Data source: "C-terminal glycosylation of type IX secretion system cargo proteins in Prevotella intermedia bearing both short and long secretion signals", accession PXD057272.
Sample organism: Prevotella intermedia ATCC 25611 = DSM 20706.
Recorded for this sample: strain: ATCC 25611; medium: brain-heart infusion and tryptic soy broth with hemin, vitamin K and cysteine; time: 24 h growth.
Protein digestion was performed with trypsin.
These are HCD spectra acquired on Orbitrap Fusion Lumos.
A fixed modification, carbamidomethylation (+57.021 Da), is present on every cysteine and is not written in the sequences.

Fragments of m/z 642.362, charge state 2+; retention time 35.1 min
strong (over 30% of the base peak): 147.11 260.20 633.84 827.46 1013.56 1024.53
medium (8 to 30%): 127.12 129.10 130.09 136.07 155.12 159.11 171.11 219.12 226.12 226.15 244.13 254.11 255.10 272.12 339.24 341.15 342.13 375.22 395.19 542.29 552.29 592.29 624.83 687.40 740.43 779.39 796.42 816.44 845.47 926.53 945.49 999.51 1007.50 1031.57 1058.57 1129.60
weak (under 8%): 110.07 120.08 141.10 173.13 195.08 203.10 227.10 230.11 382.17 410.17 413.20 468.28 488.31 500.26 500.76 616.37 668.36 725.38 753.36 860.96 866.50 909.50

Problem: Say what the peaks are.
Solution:
y1 +K 147.11
y2 +L 260.20
y3 +D 375.22
y4 +I 488.31
y6 +GA 616.37
y7 +A 687.40
y8 +E 816.44
y9 +E 945.49
y10 +I 1058.57
y11 +A 1129.60
b1 +[+26.0157]-K 155.12
b2 +A 226.15
b3 +I 339.24
b4 +E 468.28
b6 +EA 668.36
b7 +G 725.38
b8 +A 796.42
b9 +I 909.50
b10 +D 1024.53
y1-H2O 129.10
y1-NH3 130.09
b8-NH3 779.39
b10-NH3 1007.50
a1 127.12
parent-NH3^2 633.84

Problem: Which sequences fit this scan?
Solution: {"[+26.0157]-KAIEEAGAIDLK": "90%"}